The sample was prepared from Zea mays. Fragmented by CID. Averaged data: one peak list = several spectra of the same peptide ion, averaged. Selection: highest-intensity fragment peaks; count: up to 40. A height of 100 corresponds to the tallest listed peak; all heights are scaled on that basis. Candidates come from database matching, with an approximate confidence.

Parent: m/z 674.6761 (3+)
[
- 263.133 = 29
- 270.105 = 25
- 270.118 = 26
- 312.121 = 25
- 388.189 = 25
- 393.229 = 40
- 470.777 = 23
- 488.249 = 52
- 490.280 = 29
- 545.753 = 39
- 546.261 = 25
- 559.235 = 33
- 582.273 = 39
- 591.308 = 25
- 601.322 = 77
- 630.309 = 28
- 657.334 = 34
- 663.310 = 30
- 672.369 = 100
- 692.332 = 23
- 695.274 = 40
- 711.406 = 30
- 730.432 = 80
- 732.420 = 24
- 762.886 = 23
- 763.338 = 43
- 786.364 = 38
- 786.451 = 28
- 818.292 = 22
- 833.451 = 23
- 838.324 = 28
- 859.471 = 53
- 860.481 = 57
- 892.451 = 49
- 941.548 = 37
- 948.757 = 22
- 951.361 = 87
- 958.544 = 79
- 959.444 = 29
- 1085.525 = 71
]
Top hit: GQASYSDAGNIVEQTLGAIK
Confidence in the match: low
Matched peaks:
[
- 263.133 = 29 (?)
- 270.105 = 25 (?)
- 270.118 = 26 (?)
- 312.121 = 25 (?)
- 388.189 = 25 (?)
- 393.229 = 40 (?)
- 470.777 = 23 (y9-H2O^2)
- 488.249 = 52 (?)
- 490.280 = 29 (?)
- 545.753 = 39 (?)
- 546.261 = 25 (?)
- 559.235 = 33 (?)
- 582.273 = 39 (?)
- 591.308 = 25 (?)
- 601.322 = 77 (?)
- 630.309 = 28 (?)
- 657.334 = 34 (?)
- 663.310 = 30 (?)
- 672.369 = 100 (?)
- 692.332 = 23 (?)
- 695.274 = 40 (?)
- 711.406 = 30 (?)
- 730.432 = 80 (y7)
- 732.420 = 24 (?)
- 762.886 = 23 (?)
- 763.338 = 43 (?)
- 786.364 = 38 (?)
- 786.451 = 28 (?)
- 818.292 = 22 (?)
- 833.451 = 23 (?)
- 838.324 = 28 (?)
- 859.471 = 53 (y8)
- 860.481 = 57 (y8 iso1)
- 892.451 = 49 (?)
- 941.548 = 37 (y9-NH3)
- 948.757 = 22 (?)
- 951.361 = 87 (b10)
- 958.544 = 79 (y9)
- 959.444 = 29 (?)
- 1085.525 = 71 (?)
]